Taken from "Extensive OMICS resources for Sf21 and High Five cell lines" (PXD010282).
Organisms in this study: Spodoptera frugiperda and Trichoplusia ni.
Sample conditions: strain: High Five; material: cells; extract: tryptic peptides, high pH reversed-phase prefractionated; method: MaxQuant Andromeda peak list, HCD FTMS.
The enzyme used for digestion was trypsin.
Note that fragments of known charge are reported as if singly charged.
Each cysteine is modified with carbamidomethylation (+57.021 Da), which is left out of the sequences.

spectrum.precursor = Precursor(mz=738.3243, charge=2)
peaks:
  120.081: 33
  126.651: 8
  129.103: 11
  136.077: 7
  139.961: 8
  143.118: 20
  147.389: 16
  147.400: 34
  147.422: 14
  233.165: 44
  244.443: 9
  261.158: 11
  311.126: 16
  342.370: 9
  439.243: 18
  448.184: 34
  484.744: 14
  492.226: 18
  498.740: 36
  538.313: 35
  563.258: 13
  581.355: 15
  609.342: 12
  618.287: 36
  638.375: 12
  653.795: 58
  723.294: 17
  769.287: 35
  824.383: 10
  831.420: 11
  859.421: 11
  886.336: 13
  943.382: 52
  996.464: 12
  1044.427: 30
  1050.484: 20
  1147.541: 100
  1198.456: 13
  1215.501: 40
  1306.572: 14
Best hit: LFGNTGYCAACNK
Posterior probability: 99%
Modifications: only the fixed ones
Backbone bonds with an ion: 7 of 12
Observed mass: 1474.634 Da
Residues the ladder does not order: L1-F2, G3-N4, G6-Y7, A10-C11, N12-K13
Fragment matches: 492.226 is y4, 563.258 is y5, 723.294 is y6, 943.382 is y8, 1044.427 is y9, 261.158 is b2, 1215.501 is b11, 129.103 is y1-H2O, 1198.456 is b11-NH3, 233.165 is a2, 120.081 is immonium F, 136.077 is immonium Y